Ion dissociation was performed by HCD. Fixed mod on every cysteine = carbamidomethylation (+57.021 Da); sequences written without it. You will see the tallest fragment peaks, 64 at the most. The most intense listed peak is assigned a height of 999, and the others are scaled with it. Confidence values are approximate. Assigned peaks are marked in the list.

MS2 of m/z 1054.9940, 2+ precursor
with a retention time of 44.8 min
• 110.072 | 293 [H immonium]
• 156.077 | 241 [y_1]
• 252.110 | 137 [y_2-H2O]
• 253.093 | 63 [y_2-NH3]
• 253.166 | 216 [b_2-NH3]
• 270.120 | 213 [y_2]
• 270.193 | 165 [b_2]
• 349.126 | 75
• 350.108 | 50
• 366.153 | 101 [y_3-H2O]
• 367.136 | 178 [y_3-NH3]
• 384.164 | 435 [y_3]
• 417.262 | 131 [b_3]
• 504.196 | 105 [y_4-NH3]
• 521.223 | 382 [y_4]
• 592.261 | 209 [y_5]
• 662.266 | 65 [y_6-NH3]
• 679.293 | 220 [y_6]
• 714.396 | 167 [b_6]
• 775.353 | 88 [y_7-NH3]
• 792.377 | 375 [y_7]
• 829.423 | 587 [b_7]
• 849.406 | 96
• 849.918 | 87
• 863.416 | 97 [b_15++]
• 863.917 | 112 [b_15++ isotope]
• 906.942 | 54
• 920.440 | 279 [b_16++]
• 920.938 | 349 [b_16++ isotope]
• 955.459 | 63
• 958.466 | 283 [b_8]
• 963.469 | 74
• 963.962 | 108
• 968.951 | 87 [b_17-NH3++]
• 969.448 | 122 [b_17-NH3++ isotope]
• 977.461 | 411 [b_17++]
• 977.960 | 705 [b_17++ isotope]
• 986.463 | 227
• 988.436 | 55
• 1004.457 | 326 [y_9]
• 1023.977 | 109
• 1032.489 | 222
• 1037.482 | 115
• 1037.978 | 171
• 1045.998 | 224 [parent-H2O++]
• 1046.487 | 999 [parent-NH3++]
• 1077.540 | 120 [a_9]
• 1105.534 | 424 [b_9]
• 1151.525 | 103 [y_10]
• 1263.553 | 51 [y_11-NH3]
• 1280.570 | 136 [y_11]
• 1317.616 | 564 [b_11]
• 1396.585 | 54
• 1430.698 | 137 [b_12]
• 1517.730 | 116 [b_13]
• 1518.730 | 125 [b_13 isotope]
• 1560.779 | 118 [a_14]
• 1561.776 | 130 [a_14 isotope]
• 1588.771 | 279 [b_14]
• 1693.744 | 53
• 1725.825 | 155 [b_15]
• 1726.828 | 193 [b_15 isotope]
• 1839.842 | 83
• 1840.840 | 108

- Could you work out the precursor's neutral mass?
  In daltons, 2107.973, from (m/z − 1.00728) × 2.

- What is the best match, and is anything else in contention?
  - LRFPAEDEFPDLSAHNNH: 0.99

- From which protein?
  Creatine kinase B-type (CKB, P12277), residues 12 to 29.

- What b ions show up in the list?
  b2, b3, b6, b7, b8, b9, b11, b12, b13, b14, b15, b16 and b17.

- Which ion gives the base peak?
  The identity of the m/z 1046.487 peak is parent-NH3++: the whole peptide after loss of ammonia.